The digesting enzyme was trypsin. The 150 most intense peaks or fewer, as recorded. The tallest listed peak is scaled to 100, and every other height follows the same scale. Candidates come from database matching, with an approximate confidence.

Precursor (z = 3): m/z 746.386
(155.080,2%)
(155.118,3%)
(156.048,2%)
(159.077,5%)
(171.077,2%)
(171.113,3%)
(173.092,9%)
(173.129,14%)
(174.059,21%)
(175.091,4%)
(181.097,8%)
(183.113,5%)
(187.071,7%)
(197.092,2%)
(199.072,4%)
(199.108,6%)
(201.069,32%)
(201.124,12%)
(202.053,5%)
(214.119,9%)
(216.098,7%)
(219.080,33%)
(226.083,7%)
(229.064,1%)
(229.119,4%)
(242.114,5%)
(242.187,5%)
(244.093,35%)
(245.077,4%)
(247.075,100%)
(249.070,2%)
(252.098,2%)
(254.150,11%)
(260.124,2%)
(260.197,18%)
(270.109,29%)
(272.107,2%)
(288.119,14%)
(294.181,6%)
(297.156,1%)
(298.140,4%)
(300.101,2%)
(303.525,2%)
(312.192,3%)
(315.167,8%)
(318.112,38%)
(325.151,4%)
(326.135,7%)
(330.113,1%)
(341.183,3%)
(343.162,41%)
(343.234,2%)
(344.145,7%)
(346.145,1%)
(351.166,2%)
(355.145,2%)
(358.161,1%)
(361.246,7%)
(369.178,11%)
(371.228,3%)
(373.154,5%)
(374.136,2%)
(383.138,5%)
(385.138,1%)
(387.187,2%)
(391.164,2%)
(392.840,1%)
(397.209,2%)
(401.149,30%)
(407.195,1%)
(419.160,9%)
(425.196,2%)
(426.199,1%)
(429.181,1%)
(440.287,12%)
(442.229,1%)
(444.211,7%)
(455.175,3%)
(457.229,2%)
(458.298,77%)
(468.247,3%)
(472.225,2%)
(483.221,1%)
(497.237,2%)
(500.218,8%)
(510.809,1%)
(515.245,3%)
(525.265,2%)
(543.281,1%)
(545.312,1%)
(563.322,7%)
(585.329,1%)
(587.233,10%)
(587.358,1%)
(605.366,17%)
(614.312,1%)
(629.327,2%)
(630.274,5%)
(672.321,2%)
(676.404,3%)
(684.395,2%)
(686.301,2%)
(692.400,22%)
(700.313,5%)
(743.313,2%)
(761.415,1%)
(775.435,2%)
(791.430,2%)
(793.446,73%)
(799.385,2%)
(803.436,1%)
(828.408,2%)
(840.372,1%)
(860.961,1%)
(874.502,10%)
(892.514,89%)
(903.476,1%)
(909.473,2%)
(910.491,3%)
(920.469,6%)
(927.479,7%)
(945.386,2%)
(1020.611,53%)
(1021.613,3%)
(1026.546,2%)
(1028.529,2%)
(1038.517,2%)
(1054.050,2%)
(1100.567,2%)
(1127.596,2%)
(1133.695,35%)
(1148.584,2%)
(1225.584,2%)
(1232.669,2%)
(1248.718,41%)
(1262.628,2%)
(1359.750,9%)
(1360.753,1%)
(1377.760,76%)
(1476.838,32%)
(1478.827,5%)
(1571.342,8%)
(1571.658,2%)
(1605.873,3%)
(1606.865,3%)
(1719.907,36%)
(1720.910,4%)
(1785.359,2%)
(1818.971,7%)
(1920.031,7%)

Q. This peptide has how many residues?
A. A total of 20 residues.

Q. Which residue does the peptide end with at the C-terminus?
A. K = lysine.

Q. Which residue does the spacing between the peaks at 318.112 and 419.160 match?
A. The residue mass of threonine (T) is 101.048, which matches the gap of 101.048.

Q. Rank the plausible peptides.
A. MDATVNEVEDLKVTSFPTLK
Certainty: very high

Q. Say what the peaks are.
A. 155.080 int AT-H2O, 159.077 int DA-CO, 171.113 int PT-CO, 173.092 int AT, 173.129 int TV-CO, 181.097 int PT-H2O, 183.113 int TV-H2O, 187.071 int DA, 199.108 int PT, 201.124 int TV, 214.119 int VN, 216.098 int NE-CO, 219.080 a2, 226.083 int NE-H2O, 229.064 b2-H2O, 229.119 int EV, 242.187 y2-H2O, 244.093 int NE, 245.077 int ED, 247.075 b2, 260.197 y2, 270.109 int DAT-H2O, 288.119 int DAT, 294.181 y5-H2O(2+), 297.156 int TVN-H2O, 300.101 b3-H2O, 312.192 int PTL, 315.167 int TVN, 318.112 b3, 325.151 int VNE-H2O, 326.135 int VED-H2O, 343.162 int VNE, 343.234 y3-H2O, 344.145 int VED, 358.161 int EVE, 361.246 y3, 387.187 int DATV, 391.164 a4, 401.149 b4-H2O, 419.160 b4, 440.287 y4-H2O, 442.229 int VNEV, 444.211 int TVNE, 457.229 int VEDL, 458.298 y4, 500.218 b5-H2O, 510.809 y9(2+), 587.358 y5-H2O, 605.366 y5, 692.400 y6, 775.435 y7-H2O, 793.446 y7, 803.436 y14(2+), 874.502 y8-H2O, 892.514 y8, 1020.611 y9, 1021.613 y9 M+1, 1133.695 y10, 1248.718 y11, 1359.750 y12-H2O, 1360.753 y12-H2O M+1, 1377.760 y12, 1476.838 y13, 1605.873 y14, 1606.865 y14 M+1, 1719.907 y15, 1720.910 y15 M+1, 1818.971 y16, 1920.031 y17

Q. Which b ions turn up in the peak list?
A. b2, b3 and b4.

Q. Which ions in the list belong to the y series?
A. y2, y3, y4, y5, y6, y7, y8, y9, y10, y11, y12, y13, y14, y15, y16 and y17.

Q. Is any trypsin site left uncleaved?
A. 1, namely after K12.

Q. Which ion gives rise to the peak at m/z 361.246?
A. m/z 361.246 = y3; the last 3 residues (TLK), charge 1+.